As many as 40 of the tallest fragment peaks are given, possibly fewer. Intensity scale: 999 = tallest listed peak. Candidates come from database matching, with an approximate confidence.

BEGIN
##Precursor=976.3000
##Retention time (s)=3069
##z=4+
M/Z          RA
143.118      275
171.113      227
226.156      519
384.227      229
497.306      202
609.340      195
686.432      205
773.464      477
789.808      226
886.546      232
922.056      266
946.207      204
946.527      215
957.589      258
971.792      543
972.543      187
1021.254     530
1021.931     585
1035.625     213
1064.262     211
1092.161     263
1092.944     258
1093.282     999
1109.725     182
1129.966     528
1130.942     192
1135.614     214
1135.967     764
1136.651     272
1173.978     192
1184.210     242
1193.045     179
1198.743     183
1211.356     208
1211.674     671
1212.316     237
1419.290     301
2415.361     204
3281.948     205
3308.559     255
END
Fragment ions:
143.118,a2
171.113,b2
226.156,internal PK
384.227,b4
497.306,b5
686.432,y6
773.464,y7
789.808,y21+++
886.546,y8
922.056,y16++
946.207,y25+++
957.589,y9
971.792,parent-NH3++++
1021.254,y27+++
1035.625,y18++
1092.161,y19++
1092.944,y30+++
1093.282,y30+++ 13C
1135.614,y31+++
1184.210,y21++
1198.743,y11
1211.356,y33+++
Peptide matches:
1. GLVNLQSGAPKPEENPSLNIQFKIQQLAISGLKVNR at M+1 | 75%
2. GLVNLQSGAPKPEEN[Deamidated]PSLNIQFKIQQLAISGLKVNR | 15%
The 1 Da shift has two readings: isotope or deamidation.
Organism: Homo sapiens

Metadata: Sample organism: Homo sapiens. Proteins were subjected to digestion with trypsin. Fragment ions were generated by HCD.